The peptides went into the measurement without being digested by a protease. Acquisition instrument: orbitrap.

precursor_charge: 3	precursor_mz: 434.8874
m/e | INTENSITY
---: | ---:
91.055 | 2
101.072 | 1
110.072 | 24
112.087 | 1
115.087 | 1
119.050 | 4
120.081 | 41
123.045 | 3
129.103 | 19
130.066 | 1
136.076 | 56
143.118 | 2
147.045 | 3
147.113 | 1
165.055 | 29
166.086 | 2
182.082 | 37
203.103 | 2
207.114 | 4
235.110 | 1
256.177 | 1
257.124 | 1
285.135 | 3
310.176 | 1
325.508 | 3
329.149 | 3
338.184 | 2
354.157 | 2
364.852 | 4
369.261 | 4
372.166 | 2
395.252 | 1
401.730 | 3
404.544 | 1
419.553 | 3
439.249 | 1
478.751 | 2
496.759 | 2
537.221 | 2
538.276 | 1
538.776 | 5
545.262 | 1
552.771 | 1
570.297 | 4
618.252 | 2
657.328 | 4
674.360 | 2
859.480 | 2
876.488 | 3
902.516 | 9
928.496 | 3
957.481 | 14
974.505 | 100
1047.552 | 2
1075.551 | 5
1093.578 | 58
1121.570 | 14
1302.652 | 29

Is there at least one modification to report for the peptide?
No, there is none to report.

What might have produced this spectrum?
RVRMMKGDFY (secure)

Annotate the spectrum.
* 112.09 = immonium R-NH3
* 120.08 = immonium F
* 136.08 = immonium Y
* 182.08 = y1
* 256.18 = b2
* 329.15 = y2
* 395.25 = b3-NH3
* 401.73 = b6^2
* 478.75 = b8-H2O^2
* 552.77 = b9-NH3^2
* 657.33 = b5-NH3
* 674.36 = b5
* 859.48 = b7
* 957.48 = b8-NH3
* 974.51 = b8
* 1093.58 = a9
* 1121.57 = b9
* 1302.65 = parent

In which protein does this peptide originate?
RNA-binding protein FXR2 (FXR2, P51116), residues 93 to 102.

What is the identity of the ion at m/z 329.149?
The peak at m/z 329.149 is y2: the last 2 residues (FY), charge 1+.

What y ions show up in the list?
y1 and y2.

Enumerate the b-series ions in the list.
b2, b5, b6, b7, b8 and b9.